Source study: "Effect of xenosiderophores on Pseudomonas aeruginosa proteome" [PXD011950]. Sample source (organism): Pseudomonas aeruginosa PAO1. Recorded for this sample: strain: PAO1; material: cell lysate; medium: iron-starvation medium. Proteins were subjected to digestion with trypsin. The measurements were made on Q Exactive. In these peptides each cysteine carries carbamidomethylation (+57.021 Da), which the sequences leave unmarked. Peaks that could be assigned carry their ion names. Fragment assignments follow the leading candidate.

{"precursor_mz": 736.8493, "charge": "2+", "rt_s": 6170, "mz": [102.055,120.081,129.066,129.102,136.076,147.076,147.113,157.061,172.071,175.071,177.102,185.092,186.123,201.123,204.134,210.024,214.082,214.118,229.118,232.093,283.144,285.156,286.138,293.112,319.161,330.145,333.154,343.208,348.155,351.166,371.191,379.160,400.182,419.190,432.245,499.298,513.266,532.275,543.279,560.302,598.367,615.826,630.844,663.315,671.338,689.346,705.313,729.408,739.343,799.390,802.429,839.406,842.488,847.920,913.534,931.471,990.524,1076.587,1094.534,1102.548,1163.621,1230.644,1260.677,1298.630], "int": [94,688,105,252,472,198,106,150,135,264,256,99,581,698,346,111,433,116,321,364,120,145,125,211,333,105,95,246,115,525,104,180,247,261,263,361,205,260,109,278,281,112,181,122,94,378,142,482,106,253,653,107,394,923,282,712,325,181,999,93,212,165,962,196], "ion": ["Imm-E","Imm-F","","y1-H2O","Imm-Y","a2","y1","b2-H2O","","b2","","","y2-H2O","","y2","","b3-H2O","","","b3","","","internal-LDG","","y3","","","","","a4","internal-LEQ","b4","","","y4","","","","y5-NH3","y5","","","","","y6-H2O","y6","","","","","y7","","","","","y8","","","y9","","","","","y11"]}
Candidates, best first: {"SSGFYELEQLDGK": "99%"}
Elemental formula: C65H97N15O24
Monoisotopic mass: 1471.6831 Da
Share of listed intensity explained: 48%
Bond coverage: 11 of 12
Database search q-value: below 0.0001
Observed mass: 1471.684 Da
Order taken from the database: none
Probable co-eluting peptide: NVPSYALMVGVPAR, 2+, precursor 737.40. Ions: b2 214.118, y3 343.208, y5 499.298, y6 598.367, y7 729.408, y8 842.488, y10 1076.587, y11 1163.621, y12 1260.677